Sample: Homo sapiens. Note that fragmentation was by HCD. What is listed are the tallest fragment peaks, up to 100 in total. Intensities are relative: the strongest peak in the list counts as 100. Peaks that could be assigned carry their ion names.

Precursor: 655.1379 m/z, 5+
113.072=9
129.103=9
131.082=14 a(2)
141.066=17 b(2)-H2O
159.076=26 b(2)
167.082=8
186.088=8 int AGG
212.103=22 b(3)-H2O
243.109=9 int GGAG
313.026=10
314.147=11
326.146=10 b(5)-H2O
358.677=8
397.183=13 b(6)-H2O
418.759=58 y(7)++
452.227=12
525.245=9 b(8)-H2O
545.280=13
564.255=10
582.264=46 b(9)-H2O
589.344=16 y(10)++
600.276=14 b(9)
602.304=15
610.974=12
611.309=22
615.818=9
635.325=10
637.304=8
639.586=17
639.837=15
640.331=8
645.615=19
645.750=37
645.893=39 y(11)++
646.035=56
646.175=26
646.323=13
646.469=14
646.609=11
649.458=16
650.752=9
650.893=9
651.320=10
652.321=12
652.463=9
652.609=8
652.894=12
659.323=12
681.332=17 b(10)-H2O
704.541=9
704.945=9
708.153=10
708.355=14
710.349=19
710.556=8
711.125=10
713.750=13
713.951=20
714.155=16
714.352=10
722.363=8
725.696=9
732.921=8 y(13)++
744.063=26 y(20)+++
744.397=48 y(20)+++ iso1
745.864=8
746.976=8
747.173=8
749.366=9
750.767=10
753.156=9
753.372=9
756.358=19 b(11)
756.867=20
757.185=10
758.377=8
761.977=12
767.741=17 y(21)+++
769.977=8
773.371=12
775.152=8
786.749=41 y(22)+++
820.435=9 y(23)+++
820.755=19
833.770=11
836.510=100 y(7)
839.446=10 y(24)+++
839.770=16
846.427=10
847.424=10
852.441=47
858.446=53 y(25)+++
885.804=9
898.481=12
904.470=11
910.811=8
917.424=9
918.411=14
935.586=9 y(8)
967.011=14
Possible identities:
1. GTAGGAGAGVGGTGAGLQHSQDSSLNQVPPNKKPR (probable)
Modifications: none
Backbone bonds with an ion: 13 of 34
Protein match: Cyclin-dependent kinase 19 (CDK19, Q9BWU1)
Residues: 407-441
Protein's organism: Homo sapiens
Residues whose order the peaks leave open: G1-T2, A3-G9, G16-D22, N26-Q27, P29-R35